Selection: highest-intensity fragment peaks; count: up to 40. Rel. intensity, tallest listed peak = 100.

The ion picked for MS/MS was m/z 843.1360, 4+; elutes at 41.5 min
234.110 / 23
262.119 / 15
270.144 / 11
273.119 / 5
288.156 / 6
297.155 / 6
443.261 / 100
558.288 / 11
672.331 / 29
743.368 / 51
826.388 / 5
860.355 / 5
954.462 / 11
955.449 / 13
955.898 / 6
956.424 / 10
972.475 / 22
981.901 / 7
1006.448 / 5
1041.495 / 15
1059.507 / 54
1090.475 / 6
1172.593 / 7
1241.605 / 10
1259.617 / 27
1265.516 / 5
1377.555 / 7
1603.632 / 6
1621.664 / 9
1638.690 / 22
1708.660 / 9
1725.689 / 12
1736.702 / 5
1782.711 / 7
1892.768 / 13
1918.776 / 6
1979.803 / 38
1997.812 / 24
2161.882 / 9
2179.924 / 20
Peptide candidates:
#1 NFDN(-17.03)GPSGSTEGHQNLSGQSISLSQTANDPQAK (very weak)
#2 NFDNGPSGSTEGHQN(-17.03)LSGQSISLSQTANDPQAK (very weak)
Neutral mass: 3368.515 Da
Marked peaks, taking the likeliest candidate:
m/z 262.119: b2
m/z 270.144: int(SIS-H2O)
m/z 273.119: int(SGQ)
m/z 288.156: int(SIS)
m/z 297.155: int(PQA)
m/z 443.261: y4
m/z 558.288: y5
m/z 672.331: y6
m/z 743.368: y7
m/z 954.462: y9-H2O
m/z 955.449: y9-NH3
m/z 955.898: b19 2+
m/z 972.475: y9
m/z 1041.495: y10-H2O
m/z 1059.507: y10
m/z 1090.475: b22-H2O 2+
m/z 1172.593: y11
m/z 1241.605: y12-H2O
m/z 1259.617: y12
m/z 1621.664: b16-NH3
m/z 1638.690: b16
m/z 1892.768: b19-H2O
m/z 1979.803: b20-H2O
m/z 1997.812: b20
m/z 2179.924: b22-H2O

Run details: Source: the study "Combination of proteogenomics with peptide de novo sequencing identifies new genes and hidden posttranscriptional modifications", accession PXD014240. organism=Sordaria macrospora. Sample details: strain: R19027 (wild type); genotype: wild type; genome: PRJNA391581; material: mycelium; time: 7 days; medium: BMM liquid medium; method: trypsin digestion, pH 8. Proteolytic enzyme: trypsin.